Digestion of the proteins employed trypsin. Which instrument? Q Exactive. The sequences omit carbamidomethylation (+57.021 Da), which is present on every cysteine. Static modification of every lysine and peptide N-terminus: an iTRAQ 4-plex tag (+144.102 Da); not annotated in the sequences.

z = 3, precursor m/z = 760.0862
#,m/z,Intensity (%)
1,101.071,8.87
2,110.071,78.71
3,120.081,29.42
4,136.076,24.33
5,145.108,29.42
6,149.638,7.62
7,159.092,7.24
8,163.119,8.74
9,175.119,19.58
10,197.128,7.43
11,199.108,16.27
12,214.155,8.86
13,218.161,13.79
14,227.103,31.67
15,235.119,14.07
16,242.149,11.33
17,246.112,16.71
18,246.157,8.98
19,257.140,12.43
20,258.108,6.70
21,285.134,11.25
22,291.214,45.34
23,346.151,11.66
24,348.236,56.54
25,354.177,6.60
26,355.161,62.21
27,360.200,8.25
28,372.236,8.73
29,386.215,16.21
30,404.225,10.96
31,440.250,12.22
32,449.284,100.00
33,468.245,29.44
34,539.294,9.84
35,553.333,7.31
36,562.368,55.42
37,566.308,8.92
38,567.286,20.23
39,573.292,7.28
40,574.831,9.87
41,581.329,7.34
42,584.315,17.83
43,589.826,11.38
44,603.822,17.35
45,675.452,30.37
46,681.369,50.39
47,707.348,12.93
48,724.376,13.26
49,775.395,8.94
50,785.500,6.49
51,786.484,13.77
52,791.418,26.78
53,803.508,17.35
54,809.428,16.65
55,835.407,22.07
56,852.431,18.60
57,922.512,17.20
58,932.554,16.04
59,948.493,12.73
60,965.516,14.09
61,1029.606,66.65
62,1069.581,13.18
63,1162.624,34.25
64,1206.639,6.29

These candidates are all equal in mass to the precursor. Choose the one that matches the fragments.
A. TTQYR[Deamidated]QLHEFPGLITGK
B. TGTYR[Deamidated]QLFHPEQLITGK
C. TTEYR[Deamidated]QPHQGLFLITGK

Option B: TGTYR[Deamidated]QLFHPEQLITGK.

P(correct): 0.90
Fragment matches:
- y3, 449.284
- imm(H), 110.071
- y8, 1029.606
- internal PEQ, 355.161
- y2, 348.236
- y4, 562.368
- y1, 291.214
- internal PE, 227.103
- y5, 675.452
- internal PEQL, 468.245
- imm(F), 120.081
- tag ion, 145.108
- imm(Y), 136.076
- b6-NH3, 835.407
- b4, 567.286
- b6, 852.431
- y6, 803.508
- internal PE-CO, 199.108
- b3-H2O, 386.215
- y7, 932.554
- b7, 965.516
- internal HP, 235.119
- a1, 218.161
- y6-NH3, 786.484
- b5, 724.376
- b5-NH3, 707.348
- b7-NH3, 948.493
- internal FH-CO, 257.140
- internal QL, 242.149
- internal FH, 285.134
- b3, 404.225
- y9-H2O++, 574.831
- a4, 539.294
- b1, 246.157
- imm(Q), 101.071
- internal QL-CO, 214.155
- internal PEQLI, 581.329
- internal EQ, 258.108
- b5-NH3++, 354.177
- y6-H2O, 785.500